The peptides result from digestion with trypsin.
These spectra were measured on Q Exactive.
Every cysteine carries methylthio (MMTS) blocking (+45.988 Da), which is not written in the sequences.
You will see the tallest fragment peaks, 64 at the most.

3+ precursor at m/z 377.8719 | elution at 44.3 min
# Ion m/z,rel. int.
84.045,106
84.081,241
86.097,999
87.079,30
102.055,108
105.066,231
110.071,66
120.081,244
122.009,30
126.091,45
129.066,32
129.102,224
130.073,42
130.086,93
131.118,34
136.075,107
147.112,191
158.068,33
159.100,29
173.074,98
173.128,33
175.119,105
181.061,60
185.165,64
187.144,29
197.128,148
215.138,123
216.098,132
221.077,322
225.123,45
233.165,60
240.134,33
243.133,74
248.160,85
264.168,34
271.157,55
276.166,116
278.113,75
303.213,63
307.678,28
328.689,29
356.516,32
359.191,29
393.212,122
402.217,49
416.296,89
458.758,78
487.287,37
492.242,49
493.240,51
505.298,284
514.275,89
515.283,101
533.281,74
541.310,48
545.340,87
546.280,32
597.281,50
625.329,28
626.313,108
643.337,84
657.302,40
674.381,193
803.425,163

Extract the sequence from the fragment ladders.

Precursor m/z 377.8719 at 3+ works out to 1130.594 Da neutral mass.

y series, C-terminal end first, starting from the mass of water plus a proton (19.018):
y1 147.112: +128.094 = K
y2 303.213: +156.101 = R
y3 416.296: +113.083 = L/I
y4 545.340: +129.044 = E
y5 674.381: +129.041 = E
y6 803.425: +129.044 = E
From: last y ion; to: whole peptide (MH+); difference: 328.18 = residues left unassigned

Result: <328.18>EEELRK, incomplete where a mass is shown. Leu and Ile weigh the same, so both are written L.

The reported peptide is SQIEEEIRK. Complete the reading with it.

- SQI: calculated 328.175, observed 328.18
The peptide's calculated mass is 1130.593 Da.

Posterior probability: 99%
Peak labels:
imm L/I: 86.097
imm K-NH3: 84.081
y1-H2O: 129.102
y5: 674.381
y1: 147.112
y6: 803.425
b2: 216.098
y6-H2O++: 393.212
imm E: 102.055
imm E-H2O: 84.045
y1-NH3: 130.086
y8-NH3++: 514.275
y3: 416.296
y4: 545.340
y7++: 458.758
y2: 303.213
y6++: 402.217
y4-H2O++: 264.168
y5-H2O++: 328.689